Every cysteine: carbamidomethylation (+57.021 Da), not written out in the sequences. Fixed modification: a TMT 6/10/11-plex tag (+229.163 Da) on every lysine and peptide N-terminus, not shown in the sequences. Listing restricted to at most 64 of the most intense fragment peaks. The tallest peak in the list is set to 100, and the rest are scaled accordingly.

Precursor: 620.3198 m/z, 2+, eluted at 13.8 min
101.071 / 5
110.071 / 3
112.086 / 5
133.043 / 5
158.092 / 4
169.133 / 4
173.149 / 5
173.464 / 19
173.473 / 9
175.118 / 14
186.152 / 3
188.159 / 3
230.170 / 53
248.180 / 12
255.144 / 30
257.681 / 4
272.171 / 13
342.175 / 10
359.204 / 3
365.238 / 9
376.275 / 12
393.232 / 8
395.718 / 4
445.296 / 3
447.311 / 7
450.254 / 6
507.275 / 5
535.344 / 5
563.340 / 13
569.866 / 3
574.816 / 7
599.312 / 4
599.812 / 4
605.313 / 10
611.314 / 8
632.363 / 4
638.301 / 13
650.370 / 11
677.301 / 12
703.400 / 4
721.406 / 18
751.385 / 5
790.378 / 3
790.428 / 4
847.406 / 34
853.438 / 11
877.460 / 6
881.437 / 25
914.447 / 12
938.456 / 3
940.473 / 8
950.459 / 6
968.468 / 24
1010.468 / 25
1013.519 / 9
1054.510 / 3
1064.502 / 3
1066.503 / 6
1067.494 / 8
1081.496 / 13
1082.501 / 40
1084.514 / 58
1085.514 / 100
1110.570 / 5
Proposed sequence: YGLSACSPR
Certainty: near certain
Share of listed intensity explained: 44%; Backbone bonds with an ion: 8 of 8; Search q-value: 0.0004; Neutral mass: 1238.625 Da; Order not fixed by the main ion series: none
Labelled peaks: {"175.118": "y(1) +R", "272.171": "y(2) +P", "359.204": "y(3) +S", "677.301": "y(6) +SAC", "790.378": "y(7) +L", "847.406": "y(8) +G", "393.232": "b(1) +Y", "450.254": "b(2) +G", "563.340": "b(3) +L", "650.370": "b(4) +S", "721.406": "b(5) +A", "881.437": "b(6) +C", "968.468": "b(7) +S", "158.092": "y(1)-NH3", "255.144": "y(2)-NH3", "342.175": "y(3)-NH3", "632.363": "b(4)-H2O", "703.400": "b(5)-H2O", "950.459": "b(7)-H2O", "365.238": "a(1)", "535.344": "a(3)", "853.438": "a(6)", "940.473": "a(7)", "611.314": "precursor-H2O++", "112.086": "imm(R-NH3)", "133.043": "imm(C(cam))", "230.170": "whole tag"}

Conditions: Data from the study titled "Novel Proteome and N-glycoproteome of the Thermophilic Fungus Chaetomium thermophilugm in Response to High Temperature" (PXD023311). Species: Thermochaetoides thermophila. Recorded for this sample: strain: CGMCC 3.17990; material: mycelium; medium: CCM medium; time: 3 days growth; temperature: 30, 50 and 55 °C mixed in one TMT set; fraction: 2. The protein sample was treated with trypsin for digestion. The spectra come from Q Exactive Plus, and fragmentation was by HCD.